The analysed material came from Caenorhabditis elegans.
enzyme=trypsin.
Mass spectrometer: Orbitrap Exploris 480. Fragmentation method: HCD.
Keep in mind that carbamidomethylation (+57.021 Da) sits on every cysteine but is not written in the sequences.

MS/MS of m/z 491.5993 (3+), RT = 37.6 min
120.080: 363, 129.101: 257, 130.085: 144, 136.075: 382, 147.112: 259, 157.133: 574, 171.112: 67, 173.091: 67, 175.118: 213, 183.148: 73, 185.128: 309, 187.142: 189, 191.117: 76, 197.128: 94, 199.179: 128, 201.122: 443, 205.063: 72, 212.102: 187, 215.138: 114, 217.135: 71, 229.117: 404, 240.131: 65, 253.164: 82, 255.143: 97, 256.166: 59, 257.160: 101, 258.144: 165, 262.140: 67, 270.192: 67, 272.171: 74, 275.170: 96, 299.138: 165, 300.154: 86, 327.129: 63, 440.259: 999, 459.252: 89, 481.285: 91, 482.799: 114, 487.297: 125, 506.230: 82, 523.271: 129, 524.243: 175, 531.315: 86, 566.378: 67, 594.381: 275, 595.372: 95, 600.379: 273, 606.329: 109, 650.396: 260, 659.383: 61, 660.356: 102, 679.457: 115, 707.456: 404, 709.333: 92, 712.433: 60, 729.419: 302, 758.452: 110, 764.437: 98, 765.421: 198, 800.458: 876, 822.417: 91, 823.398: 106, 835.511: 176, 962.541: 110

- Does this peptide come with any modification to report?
  No modifications to list.

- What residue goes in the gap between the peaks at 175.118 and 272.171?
  That is a gap of 97.053, so it matches proline (P) (residue mass 97.053).

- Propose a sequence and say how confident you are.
  1) DLAPNPTNPLPAPR (prob. 99%)

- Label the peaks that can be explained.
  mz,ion
175.118,y1
201.122,a2
229.117,b2
255.143,y2-17
272.171,y2
300.154,b3
440.259,y4
524.243,int(PNPTN)
650.396,y6
764.437,y7
823.398,b8
962.541,y9

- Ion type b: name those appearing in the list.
  b2, b3 and b8.

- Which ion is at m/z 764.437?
  m/z 764.437 is identified as y7, representing the last 7 residues (NPLPAPR), charge 1+.

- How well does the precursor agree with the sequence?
  The deviation from the calculated m/z of 491.6001 is -1.5 ppm.

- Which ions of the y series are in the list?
  y1, y2, y4, y6, y7 and y9.